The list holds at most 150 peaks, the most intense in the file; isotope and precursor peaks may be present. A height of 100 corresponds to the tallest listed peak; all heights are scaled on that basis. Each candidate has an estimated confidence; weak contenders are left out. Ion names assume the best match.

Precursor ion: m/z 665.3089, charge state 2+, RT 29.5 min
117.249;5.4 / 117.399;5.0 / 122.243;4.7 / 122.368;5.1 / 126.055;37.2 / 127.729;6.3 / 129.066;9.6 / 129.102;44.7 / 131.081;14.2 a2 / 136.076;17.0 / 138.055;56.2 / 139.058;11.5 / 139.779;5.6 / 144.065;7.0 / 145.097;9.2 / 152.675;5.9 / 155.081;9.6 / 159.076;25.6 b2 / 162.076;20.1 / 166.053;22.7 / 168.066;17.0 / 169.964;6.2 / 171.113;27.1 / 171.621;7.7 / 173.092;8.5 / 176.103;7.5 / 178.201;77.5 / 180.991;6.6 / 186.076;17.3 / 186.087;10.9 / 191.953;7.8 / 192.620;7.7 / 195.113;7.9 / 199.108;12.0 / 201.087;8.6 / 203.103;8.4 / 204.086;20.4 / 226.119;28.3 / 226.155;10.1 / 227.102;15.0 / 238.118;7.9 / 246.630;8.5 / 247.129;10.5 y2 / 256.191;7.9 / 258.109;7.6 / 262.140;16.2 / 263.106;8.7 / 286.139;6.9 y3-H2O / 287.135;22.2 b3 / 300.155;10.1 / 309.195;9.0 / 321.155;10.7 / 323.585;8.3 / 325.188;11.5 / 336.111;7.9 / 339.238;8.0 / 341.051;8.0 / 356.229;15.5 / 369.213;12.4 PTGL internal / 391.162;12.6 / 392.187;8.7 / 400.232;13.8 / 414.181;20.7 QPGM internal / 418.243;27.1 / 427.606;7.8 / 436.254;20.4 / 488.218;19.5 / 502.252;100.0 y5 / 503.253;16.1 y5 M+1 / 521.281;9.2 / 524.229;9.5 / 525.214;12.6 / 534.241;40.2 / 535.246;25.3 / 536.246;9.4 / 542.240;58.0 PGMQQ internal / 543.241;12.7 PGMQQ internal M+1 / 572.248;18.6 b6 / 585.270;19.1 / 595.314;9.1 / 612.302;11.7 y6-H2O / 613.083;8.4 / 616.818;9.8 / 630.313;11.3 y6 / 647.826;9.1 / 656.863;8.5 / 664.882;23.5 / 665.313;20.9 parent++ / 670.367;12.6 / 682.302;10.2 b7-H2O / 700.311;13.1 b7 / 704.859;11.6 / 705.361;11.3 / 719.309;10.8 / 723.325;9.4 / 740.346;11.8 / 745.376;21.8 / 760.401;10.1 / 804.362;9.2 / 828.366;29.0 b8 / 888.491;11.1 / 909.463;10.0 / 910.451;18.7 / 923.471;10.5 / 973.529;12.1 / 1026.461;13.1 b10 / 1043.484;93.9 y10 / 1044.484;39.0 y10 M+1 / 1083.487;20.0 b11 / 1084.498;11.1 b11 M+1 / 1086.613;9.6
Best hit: SAQPGMQQPTGLD
Confidence in the match: secure
Molecular formula: C54H88N16O21S
Theoretical neutral mass: 1328.6031 Da
Mass error: +0.1 ppm
Intensity explained: 33%
Bonds covered: 7 of 12
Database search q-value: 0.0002
From protein: Uncharacterized protein (LOC112278541, A0A2K1IA93)

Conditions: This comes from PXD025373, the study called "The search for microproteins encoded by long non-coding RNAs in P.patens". Species of origin: Physcomitrium patens. Peptidomic mass spectrometry of the moss Physcomitrella patens was used to validate translation of small open reading frames predicted in long non-coding RNAs. Sample conditions: material: gametophore; extract: endogenous peptides. Measurement was carried out with no protease digestion. The peptide ions were fragmented by HCD; the mass spectrometer was Q Exactive HF.